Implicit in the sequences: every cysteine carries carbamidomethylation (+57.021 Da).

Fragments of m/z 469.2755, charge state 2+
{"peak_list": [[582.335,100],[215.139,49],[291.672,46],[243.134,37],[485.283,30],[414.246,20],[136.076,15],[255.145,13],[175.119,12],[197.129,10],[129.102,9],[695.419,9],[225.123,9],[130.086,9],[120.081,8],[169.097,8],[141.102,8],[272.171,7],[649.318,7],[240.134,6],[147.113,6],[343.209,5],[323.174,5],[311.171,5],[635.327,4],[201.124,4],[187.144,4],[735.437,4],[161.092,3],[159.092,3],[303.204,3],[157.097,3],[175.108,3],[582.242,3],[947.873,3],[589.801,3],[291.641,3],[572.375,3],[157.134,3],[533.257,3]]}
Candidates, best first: {"ELLPAAAPR": "99%"}
Modified residues: none; Elemental formula: C42H72N12O12; Monoisotopic mass: 936.5393 Da; Precursor mass error: -3.0 ppm; Explained intensity: 75%; Protein match: Ectodysplasin-A (EDA, Q92838); Location: 10-18; Measured neutral mass: 936.536 Da; Order taken from the database: E1-L2
Annotation:
y(6): 582.34
a(2): 215.14
y(6)++: 291.67
b(2): 243.13
y(5): 485.28
y(4): 414.25
y(2)-NH3: 255.15
y(1): 175.12
y(7): 695.42
b(2)-H2O: 225.12
int PA: 169.10
int PA-CO: 141.10
y(2): 272.17
int PAA: 240.13
y(3): 343.21
int PAAA: 311.17

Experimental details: Sample origin: Homo sapiens. Sample details: strain: HEK 293 Jump In T-REx; material: cells; genotype: overexpression of strep-HA-tagged SLC15A3; treatment: doxycycline induction; dose: 1 µg/mL doxycycline; time: 24 h induction; medium: high-glucose DMEM with 10% FBS; extract: StrepTactin affinity purification. Cleaved with trypsin. The fragmentation method was HCD, and the measurements were made on Q Exactive.